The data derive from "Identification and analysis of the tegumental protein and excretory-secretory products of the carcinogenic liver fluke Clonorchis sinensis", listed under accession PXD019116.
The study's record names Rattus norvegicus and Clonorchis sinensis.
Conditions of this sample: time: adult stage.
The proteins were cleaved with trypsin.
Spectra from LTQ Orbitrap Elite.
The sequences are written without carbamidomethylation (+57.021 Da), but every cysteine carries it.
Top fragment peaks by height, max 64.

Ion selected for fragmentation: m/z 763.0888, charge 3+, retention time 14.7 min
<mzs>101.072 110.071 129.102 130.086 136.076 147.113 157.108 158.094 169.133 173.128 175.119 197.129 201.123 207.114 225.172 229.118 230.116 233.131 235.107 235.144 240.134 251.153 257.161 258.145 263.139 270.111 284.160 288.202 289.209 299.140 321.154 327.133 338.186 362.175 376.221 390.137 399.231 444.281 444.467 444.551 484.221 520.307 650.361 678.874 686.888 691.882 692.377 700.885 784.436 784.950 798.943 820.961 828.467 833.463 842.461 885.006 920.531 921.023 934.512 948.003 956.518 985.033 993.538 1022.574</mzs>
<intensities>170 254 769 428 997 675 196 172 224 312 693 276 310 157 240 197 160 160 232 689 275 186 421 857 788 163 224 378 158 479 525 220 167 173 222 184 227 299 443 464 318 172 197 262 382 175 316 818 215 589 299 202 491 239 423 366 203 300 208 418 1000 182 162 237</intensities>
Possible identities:
1) RIEGQTVVRPYTPVSLDTQK 0.90
Mods: none
Monoisotopic mass: 2286.2332 Da
Precursor mass error: +5.0 ppm
Bonds covered: 9 of 19
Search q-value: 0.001
Cleavage: one end was not made by the enzyme
Explained peaks: immonium Q 101.072; y1-18 129.102; y1-17 130.086; immonium Y 136.076; y1 147.113; y2-18 257.161; y2-17 258.145; internal-PVS 284.160; y3 376.221; b3 399.231; b9(2+) 520.307; b11(2+) 650.361; b12-18(2+) 691.882; b12-17(2+) 692.377; b12(2+) 700.885; b7 784.436; b14(2+) 798.943; b15-18(2+) 833.463; b15(2+) 842.461; b17-17(2+) 948.003; b17(2+) 956.518; b9-17 1022.574